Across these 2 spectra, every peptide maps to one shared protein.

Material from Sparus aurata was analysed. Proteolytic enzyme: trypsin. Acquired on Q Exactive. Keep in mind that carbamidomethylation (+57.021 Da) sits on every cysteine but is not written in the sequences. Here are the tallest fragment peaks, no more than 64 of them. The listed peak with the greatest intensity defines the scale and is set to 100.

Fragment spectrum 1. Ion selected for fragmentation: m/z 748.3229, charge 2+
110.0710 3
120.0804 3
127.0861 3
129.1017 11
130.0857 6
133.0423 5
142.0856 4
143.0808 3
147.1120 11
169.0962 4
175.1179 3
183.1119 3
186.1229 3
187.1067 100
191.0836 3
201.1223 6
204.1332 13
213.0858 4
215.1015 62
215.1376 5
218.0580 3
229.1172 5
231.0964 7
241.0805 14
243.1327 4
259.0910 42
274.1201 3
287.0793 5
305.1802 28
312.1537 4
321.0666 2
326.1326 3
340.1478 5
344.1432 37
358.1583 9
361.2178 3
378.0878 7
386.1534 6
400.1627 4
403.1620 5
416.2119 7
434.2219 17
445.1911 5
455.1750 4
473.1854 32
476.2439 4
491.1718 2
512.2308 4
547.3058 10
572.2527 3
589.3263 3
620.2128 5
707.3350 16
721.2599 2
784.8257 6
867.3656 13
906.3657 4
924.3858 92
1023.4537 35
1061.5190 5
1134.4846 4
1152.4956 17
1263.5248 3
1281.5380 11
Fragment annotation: a2 = 187.11, y8 = 924.39, b2 = 215.10, int. EE = 259.09, b3 = 344.14, y9 = 1023.45, b4 = 473.19, y3 = 305.18, y4 = 434.22, y10 = 1152.50, y6 = 707.34, int. EE-H2O = 241.08, y7 = 867.37, y2 = 204.13, y1-H2O = 129.10, y1 = 147.11, y11 = 1281.54, y5 = 547.31, int. VEE = 358.16, int. ET = 231.10, y4-H2O = 416.21, int. GCC = 378.09, y1-NH3 = 130.09, int. VE-CO = 201.12, a4 = 445.19, C(cam) immonium = 133.04, int. VE = 229.12, int. VEE-H2O = 340.15, int. CLE = 403.16, int. LE-CO = 215.14, b4-H2O = 455.18, y9²⁺ = 512.23, y10-H2O = 1134.48, int. LE = 243.13, int. ET-H2O = 213.09, b3-H2O = 326.13, b5 = 572.25, int. CL = 274.12, y11-H2O = 1263.52, int. GC = 218.06, y2-H2O = 186.12, int. CC = 321.07, int. GCCL = 491.17
ID: DVEEVGCCLETGK
Certainty: near certain

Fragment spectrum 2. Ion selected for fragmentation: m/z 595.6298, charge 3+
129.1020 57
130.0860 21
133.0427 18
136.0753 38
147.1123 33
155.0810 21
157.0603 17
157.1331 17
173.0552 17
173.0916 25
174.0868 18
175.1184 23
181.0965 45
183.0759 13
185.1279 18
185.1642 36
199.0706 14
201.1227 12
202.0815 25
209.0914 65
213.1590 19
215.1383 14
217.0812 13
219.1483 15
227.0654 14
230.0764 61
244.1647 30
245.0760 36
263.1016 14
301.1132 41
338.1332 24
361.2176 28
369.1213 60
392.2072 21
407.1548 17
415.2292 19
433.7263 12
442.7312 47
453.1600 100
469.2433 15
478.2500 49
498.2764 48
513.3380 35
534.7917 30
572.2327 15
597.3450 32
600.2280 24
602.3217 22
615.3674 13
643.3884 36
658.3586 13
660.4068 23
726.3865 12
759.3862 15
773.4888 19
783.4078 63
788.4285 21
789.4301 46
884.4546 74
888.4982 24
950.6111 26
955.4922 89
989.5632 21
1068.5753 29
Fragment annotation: b4-H2O = 453.16, y9 = 955.49, y8 = 884.45, b2-H2O = 209.09, y7 = 783.41, y9²⁺ = 478.25, y4 = 498.28, y8²⁺ = 442.73, int. VI-CO = 185.16, int. ED = 245.08, y5 = 597.35, y10²⁺ = 534.79, y10 = 1068.58, y3 = 361.22, int. AT = 173.09, b5-H2O = 600.23, b3-H2O = 338.13, y1 = 175.12, int. AT-H2O = 155.08, y7²⁺ = 392.21, int. VI = 213.16, int. IA = 185.13, int. IA-CO = 157.13, y9-H2O²⁺ = 469.24, int. ED-H2O = 227.07, int. DF = 263.10, int. ED-CO = 217.08, y6 = 726.39, y8-H2O²⁺ = 433.73
ID: EPEDFVIATGEVHSVR
Certainty: near certain

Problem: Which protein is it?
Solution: GDP-mannose 4,6 dehydratase (GMDS, A0A671VY07).

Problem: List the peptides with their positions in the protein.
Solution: EPEDFVIATGEVHSVR (265-280), DVEEVGCCLETGK (300-312).

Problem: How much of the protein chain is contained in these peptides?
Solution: Coverage 8% (29/372 residues).